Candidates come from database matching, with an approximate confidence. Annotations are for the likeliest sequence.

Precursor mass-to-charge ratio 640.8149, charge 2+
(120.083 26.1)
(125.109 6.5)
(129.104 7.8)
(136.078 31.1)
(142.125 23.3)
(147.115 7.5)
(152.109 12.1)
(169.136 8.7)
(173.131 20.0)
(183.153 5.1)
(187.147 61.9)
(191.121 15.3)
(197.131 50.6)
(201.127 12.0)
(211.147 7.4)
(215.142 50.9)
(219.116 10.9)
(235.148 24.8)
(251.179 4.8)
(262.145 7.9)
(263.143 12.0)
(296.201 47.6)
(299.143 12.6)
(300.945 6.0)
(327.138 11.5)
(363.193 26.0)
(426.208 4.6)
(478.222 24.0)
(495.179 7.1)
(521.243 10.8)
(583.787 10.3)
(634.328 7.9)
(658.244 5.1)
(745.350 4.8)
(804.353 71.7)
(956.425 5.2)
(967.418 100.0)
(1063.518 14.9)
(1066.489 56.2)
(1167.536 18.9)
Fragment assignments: [(147.115, "y1"), (262.145, "y2"), (363.193, "y3"), (478.222, "y4"), (804.353, "y6"), (967.418, "y7"), (1066.489, "y8"), (1167.536, "y9"), (215.142, "b2"), (129.104, "y1-18"), (197.131, "b2-18"), (296.201, "b3-18"), (187.147, "a2"), (173.131, "int. TV-28"), (201.127, "int. TV"), (235.148, "int. VY-28"), (263.143, "int. VY"), (299.143, "int. YY-28"), (327.138, "int. YY"), (426.208, "int. VYY"), (495.179, "int. YDTD"), (136.078, "immonium Y")]
Peptide matches:
1. LTVYYYDTDK 0.99
PTMs: none
Molecular formula: C60H85N11O20
Calculated monoisotopic mass: 1279.5972 Da
Share of listed intensity explained: 78%
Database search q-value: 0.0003
Neutral mass: 1279.615 Da

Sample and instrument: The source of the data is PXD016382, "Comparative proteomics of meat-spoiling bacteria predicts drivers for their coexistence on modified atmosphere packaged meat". The protease here was trypsin. The measurements used Q Exactive HF-X as the mass spectrometer and HCD for fragmentation.